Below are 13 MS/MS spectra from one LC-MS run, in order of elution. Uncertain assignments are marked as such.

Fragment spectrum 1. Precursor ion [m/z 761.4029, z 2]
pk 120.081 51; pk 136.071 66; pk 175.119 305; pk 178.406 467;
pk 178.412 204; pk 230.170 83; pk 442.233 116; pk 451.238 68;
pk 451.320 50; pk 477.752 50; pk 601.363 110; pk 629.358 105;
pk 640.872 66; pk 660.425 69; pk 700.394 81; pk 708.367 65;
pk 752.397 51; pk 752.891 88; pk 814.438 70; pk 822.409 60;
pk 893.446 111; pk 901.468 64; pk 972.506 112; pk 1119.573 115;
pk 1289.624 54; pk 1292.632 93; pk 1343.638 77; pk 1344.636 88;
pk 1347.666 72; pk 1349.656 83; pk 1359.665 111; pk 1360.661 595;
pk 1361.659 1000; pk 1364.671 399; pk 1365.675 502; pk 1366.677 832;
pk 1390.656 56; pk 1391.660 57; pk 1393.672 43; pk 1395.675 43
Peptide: [TMTpro]-D[Dehydrated]QVANSAFVER, high, 85%; something else, very low, 15%
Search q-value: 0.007
Interpreted peaks: y_1 175.119, y_6 708.367, y_7 822.409, y_8 893.446, b_3 629.358, b_4 700.394, b_5 814.438, b_6 901.468, b_7 972.506, b_8 1119.573, a_3 601.363, precursor-H2O²⁺ 752.397, precursor-NH3²⁺ 752.891, imm. F 120.081

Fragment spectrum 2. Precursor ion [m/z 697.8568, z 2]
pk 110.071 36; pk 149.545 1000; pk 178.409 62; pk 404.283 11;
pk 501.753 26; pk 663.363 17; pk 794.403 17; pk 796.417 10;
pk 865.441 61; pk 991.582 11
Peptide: [TMTpro]-ATDAMAHVAGF, high, 90%
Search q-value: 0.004
Cleavage: one end was not made by the enzyme
Interpreted peaks: b_4 663.363, b_5 794.403, b_6 865.441, b_7²⁺ 501.753, imm. H 110.071

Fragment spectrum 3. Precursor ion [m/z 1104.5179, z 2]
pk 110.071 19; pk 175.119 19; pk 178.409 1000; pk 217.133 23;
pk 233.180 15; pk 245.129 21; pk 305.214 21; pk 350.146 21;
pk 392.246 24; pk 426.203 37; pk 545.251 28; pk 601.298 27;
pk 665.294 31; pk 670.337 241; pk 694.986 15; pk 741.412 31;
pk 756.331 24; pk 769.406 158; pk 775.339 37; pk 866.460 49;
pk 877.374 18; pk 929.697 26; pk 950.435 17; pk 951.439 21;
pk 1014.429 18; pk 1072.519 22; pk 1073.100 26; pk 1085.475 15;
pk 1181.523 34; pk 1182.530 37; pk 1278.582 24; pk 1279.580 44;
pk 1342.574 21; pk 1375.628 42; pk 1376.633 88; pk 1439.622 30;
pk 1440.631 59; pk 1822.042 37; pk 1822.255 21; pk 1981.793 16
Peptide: [TMTpro]-SYDVPPPPM[Oxidation]EPDHPFY, high, 85%; something else, very low, 15%
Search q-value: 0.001
Cleavage: one end was not made by the enzyme
Interpreted peaks: y_3 426.203, y_6 775.339, y_11 1342.574, y_12 1439.622, b_1 392.246, b_3 670.337, b_4 769.406, b_5 866.460, y_4-H2O 545.251, y_10-CH4SO 1181.523, y_11-CH4SO 1278.582, y_12-CH4SO 1375.628, a_4 741.412, precursor-CH4SO²⁺ 1072.519, int PDH 350.146, int PPPPM[Oxidation]E 665.294, imm. H 110.071, intact tag 305.214, y_10-CH4SO isotope 1182.530

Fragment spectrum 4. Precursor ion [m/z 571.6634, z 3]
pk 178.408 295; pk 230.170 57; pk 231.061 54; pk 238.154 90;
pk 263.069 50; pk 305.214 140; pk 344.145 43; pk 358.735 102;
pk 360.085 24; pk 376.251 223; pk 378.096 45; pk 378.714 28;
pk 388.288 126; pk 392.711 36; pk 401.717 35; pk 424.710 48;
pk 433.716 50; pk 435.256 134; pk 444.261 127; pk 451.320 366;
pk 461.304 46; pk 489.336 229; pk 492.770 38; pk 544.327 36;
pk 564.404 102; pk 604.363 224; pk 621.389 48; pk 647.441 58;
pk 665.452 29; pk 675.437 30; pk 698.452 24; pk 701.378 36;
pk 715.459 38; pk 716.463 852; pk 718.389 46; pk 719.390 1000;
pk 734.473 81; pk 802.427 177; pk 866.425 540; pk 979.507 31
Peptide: [TMTpro]-ALDDM[Oxidation]IS[Dehydrated]TLK[TMTpro], low, 50%; [TMTpro]-ALDDM[Oxidation]IST[Dehydrated]LK[TMTpro], very low, 35%
The fragments leave the site open.
Interpreted peaks (best match): y_1 451.320, y_2 564.404, y_3 665.452, y_4 734.473, b_1 376.251, b_2 489.336, b_3 604.363, b_4 719.390, b_5 866.425, b_6 979.507, y_3-H2O 647.441, y_4-H2O 716.463, y_4-H2O²⁺ 358.735, b_4-H2O 701.378, b_5-CH4SO 802.427, int DD 231.061, int DM[Oxidation] 263.069, int LDD 344.145, int DDM[Oxidation] 378.096, intact tag 305.214

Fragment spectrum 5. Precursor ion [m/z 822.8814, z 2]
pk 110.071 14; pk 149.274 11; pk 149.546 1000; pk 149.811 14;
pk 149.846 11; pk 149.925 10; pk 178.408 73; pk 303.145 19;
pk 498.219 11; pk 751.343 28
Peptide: [TMTpro]-ESDDPM[Oxidation]AYIHF, low, 60%; something else, low, 40%
Interpreted peaks: y_2 303.145, b_4 751.343, imm. H 110.071

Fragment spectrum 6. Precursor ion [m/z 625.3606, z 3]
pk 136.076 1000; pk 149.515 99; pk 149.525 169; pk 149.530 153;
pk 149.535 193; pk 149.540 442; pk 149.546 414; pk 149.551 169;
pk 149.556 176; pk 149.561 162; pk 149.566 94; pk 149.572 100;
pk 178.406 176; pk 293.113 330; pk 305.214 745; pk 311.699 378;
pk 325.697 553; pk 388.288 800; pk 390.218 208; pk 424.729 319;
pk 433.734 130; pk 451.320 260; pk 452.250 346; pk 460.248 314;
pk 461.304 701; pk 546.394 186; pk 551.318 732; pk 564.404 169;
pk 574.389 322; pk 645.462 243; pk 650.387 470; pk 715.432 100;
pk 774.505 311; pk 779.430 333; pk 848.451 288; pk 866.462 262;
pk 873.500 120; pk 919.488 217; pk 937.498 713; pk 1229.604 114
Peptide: unidentified

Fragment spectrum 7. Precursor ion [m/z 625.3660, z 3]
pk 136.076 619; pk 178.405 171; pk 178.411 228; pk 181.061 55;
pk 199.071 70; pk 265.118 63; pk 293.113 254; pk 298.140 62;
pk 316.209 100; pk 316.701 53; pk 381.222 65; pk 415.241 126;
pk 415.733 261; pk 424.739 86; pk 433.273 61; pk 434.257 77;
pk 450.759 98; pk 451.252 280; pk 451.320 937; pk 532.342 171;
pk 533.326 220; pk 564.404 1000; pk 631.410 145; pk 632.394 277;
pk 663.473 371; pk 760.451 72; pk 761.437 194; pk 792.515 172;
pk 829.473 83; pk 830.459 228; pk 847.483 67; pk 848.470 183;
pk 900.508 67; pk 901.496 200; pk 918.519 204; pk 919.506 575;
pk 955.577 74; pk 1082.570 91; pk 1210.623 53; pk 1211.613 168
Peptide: [TMTpro]-Q[Deamidated]VVESAYEVIK[TMTpro], high, 95%
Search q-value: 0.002
Interpreted peaks: y_1 451.320, y_2 564.404, y_3 663.473, y_4 792.515, y_5 955.577, b_1 434.257, b_2 533.326, b_3 632.394, b_4 761.437, b_5 848.470, b_6 919.506, b_7 1082.570, b_8 1211.613, b_5-H2O 830.459, b_6-H2O 901.496, int YE-CO 265.118, int YE 293.113, imm. Y 136.076

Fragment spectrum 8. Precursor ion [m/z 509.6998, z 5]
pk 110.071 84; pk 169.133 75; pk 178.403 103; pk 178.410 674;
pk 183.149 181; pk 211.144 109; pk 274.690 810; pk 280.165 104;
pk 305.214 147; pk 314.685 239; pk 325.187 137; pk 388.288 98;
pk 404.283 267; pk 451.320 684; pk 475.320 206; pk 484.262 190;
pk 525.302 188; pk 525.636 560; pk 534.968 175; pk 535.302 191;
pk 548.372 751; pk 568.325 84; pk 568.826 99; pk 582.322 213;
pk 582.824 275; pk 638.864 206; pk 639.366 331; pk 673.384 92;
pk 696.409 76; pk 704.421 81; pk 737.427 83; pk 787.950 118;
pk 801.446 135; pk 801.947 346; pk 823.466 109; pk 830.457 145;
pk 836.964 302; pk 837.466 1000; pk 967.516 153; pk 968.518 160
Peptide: [TMTpro]-VAPEEHPVLLT[Dehydrated]EAPLNPK[TMTpro], low, 55%; [TMTpro]-VAPEEHPVLLTE[Dehydrated]APLNPK[TMTpro], very low, 30%
The fragments leave the site open.
Interpreted peaks (best match): y_1 451.320, y_2 548.372, y_2²⁺ 274.690, b_1 404.283, b_2 475.320, b_5 830.457, b_6 967.516, b_6²⁺ 484.262, b_8²⁺ 582.322, b_9²⁺ 638.864, b_12²⁺ 801.446, b_13²⁺ 836.964, int PL-CO 183.149, int PL 211.144, int PLN 325.187, imm. H 110.071, intact tag 305.214, b_8²⁺ isotope 582.824, b_6 isotope 968.518

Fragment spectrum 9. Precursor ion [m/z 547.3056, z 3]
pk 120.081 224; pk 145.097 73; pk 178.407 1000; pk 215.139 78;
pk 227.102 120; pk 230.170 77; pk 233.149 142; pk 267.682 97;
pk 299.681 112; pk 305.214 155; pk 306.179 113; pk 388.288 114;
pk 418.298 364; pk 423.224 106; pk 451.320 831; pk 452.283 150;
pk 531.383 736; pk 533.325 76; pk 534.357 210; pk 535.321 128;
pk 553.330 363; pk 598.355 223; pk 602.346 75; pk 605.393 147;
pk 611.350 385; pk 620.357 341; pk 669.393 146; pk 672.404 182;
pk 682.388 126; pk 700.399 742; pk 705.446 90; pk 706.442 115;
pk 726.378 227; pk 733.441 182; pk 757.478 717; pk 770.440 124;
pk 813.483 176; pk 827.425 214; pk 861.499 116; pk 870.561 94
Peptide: [TMTpro]-FTFITDC[Carbamidomethyl]K[TMTpro], very high, 99%
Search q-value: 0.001
Cleavage: one end was not made by the enzyme
Interpreted peaks: y_1 451.320, y_2 611.350, y_2²⁺ 306.179, y_3 726.378, y_4 827.425, b_1 452.283, b_2 553.330, b_3 700.399, b_4 813.483, b_2-H2O 535.321, b_3-H2O 682.388, a_3 672.404, imm. F 120.081, intact tag 305.214

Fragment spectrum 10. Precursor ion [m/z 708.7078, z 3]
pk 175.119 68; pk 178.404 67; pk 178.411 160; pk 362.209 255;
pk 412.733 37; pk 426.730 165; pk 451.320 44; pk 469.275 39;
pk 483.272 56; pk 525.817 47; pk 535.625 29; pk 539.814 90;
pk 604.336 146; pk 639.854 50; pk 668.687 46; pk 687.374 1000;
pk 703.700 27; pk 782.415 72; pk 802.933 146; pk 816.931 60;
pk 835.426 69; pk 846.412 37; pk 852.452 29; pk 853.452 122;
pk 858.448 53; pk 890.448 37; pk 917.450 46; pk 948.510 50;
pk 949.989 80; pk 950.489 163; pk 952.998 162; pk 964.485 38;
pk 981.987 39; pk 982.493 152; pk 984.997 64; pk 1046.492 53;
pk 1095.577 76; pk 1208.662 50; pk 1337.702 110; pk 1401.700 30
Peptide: [TMTpro]-RFDEILEASD[Dehydrated]GIM[Oxidation]VAR, low, 55%; [TMTpro]-RFDEILEAS[Dehydrated]DGIM[Oxidation]VAR, very low, 35%; something else, very low, 10%
The fragments leave the site open.
Interpreted peaks (best match): y_1 175.119, y_8 846.412, y_9 917.450, y_10 1046.492, y_13 1401.700, b_3²⁺ 362.209, b_4 852.452, b_4²⁺ 426.730, b_5²⁺ 483.272, b_6²⁺ 539.814, b_7²⁺ 604.336, b_8²⁺ 639.854, b_12²⁺ 816.931, b_13²⁺ 890.448, y_8-CH4SO 782.415, y_9-CH4SO 853.452, y_10-CH4SO 982.493, y_11-CH4SO 1095.577, y_12-CH4SO 1208.662, y_13-CH4SO 1337.702, b_4-NH3 835.426, b_5-NH3 948.510, precursor-CH4SO³⁺ 687.374

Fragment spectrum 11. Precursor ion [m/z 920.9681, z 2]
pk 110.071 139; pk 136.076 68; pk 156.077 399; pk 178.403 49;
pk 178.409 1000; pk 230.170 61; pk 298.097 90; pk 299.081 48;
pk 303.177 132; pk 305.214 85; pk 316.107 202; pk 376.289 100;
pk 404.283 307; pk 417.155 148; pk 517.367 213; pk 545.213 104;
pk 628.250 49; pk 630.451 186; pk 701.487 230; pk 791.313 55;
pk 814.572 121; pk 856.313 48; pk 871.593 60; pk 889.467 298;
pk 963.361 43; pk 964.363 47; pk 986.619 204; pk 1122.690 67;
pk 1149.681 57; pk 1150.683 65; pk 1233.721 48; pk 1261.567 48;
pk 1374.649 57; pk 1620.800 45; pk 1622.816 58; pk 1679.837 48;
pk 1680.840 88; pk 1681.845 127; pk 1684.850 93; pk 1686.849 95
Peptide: [TMTpro]-VILALGDYM[Oxidation]GATC[Carbamidomethyl]H, very high, 99%
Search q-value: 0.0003
Cleavage: one end was not made by the enzyme
Interpreted peaks: y_1 156.077, y_2 316.107, y_3 417.155, y_5 545.213, b_1 404.283, b_2 517.367, b_3 630.451, b_4 701.487, b_5 814.572, b_6 871.593, b_7 986.619, b_8 1149.681, y_2-H2O 298.097, y_6-CH4SO 628.250, y_7-CH4SO 791.313, y_9-CH4SO 963.361, a_1 376.289, imm. H 110.071, imm. Y 136.076, intact tag 305.214, y_9-CH4SO isotope 964.363, b_8 isotope 1150.683

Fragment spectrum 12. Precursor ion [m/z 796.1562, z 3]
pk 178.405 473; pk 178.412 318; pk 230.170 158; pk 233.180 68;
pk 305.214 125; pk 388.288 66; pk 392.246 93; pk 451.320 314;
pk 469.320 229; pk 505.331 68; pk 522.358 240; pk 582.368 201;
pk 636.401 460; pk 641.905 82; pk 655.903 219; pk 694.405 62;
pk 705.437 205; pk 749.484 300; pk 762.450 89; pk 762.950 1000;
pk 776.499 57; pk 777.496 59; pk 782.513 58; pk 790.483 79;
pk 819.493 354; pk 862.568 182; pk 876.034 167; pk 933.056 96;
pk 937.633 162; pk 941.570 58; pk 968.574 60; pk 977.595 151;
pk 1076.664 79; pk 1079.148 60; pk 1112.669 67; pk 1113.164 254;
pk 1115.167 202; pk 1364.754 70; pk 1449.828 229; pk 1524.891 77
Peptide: [TMTpro]-SLK[TMTpro]PEFVDIINAK[TMTpro], very high, 99%
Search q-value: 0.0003
Cleavage: one end was not made by the enzyme
Interpreted peaks: y_1 451.320, y_2 522.358, y_3 636.401, y_4 749.484, y_5 862.568, y_6 977.595, y_7 1076.664, y_10 1449.828, y_11²⁺ 941.570, b_1 392.246, b_2 505.331, b_3 937.633, b_3²⁺ 469.320, b_5²⁺ 582.368, b_6²⁺ 655.903, b_7²⁺ 705.437, b_8 1524.891, b_8²⁺ 762.950, b_9²⁺ 819.493, b_10²⁺ 876.034, b_11²⁺ 933.056, b_12²⁺ 968.574, precursor-NH3³⁺ 790.483, intact tag 305.214

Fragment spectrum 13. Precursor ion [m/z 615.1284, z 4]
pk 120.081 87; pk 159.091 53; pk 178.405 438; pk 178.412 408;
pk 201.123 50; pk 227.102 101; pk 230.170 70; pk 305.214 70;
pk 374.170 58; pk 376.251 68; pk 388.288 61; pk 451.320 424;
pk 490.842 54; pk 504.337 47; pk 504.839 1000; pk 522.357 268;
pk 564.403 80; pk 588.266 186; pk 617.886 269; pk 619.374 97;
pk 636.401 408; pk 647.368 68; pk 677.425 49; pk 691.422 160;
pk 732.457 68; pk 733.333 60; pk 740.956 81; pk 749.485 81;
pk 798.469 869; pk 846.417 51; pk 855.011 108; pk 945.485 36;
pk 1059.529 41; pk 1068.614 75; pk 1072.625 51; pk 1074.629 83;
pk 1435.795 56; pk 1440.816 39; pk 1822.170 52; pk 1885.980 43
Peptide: [TMTpro]-ASLK[TMTpro]PEFVDIINAK[TMTpro], very high, 99%
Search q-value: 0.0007
Cleavage: one end was not made by the enzyme
Interpreted peaks: y_1 451.320, y_2 522.357, y_3 636.401, y_4 749.485, b_1 376.251, b_4²⁺ 504.839, b_6²⁺ 617.886, b_7²⁺ 691.422, b_8²⁺ 740.956, b_9²⁺ 798.469, b_10²⁺ 855.011, y_3-NH3 619.374, y_4-NH3 732.457, int SL 201.123, int PE 227.102, int PEF 374.170, int PEFVD 588.266, imm. F 120.081, intact tag 305.214

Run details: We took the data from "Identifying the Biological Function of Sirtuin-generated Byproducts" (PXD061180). The sample comes from Homo sapiens. Conditions of this sample: strain: HCT116; material: cell lysate; extract: soluble fraction after 48-58 °C heat gradient; multiplexed treatments: water control, O-acetyl-ADP-ribose, ADP-ribose, nicotinamide, NAD, AMP (1 mM each). Proteolysis: trypsin. Peptides were fragmented with HCD and the spectra were recorded on Orbitrap Fusion Lumos.